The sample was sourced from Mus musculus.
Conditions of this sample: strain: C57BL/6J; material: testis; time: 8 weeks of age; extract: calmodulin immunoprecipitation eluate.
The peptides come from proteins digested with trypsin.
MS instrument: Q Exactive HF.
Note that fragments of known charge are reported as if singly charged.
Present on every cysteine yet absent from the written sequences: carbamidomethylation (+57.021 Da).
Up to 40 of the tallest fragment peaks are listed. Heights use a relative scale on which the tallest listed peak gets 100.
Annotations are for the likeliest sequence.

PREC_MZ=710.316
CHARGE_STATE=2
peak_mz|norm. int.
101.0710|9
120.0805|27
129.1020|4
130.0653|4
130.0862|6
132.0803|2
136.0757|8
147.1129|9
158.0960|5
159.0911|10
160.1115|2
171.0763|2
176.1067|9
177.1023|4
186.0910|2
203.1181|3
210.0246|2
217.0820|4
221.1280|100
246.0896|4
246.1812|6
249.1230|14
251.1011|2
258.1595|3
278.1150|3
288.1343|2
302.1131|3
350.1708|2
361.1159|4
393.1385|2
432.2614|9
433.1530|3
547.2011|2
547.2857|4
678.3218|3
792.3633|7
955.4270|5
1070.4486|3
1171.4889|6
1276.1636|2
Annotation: [(120.0805, "F immonium"), (129.1020, "y1-H2O+"), (130.0862, "y1-NH3+"), (136.0757, "Y immonium"), (147.1129, "y1+"), (159.0911, "W immonium"), (217.0820, "int. TD"), (221.1280, "a2+"), (246.0896, "int. NM"), (246.1812, "y2+"), (249.1230, "b2+"), (278.1150, "int. YN"), (302.1131, "int. DW"), (350.1708, "b3+"), (361.1159, "int. NMD"), (393.1385, "int. DYN"), (432.2614, "y3+"), (433.1530, "int. MDW"), (547.2857, "y4+"), (678.3218, "y5+"), (792.3633, "y6+"), (955.4270, "y7+"), (1070.4486, "y8+"), (1171.4889, "y9+")]
Possible identities:
1) TFTDYNMDWVK - 99%
Modified residues: none; Formula: C65H90N14O20S; Calculated monoisotopic mass: 1418.6177 Da; Explained intensity: 82%; Bonds covered: 9 of 10; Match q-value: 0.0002; From protein: Immunoglobulin heavy variable V1-18 (Ighv1-18, A0A0A6YXN4); Protein positions: 47-57; Protein's organism: Mus musculus; Specificity: one end was not made by the enzyme; Order not fixed by the main ion series: T1-F2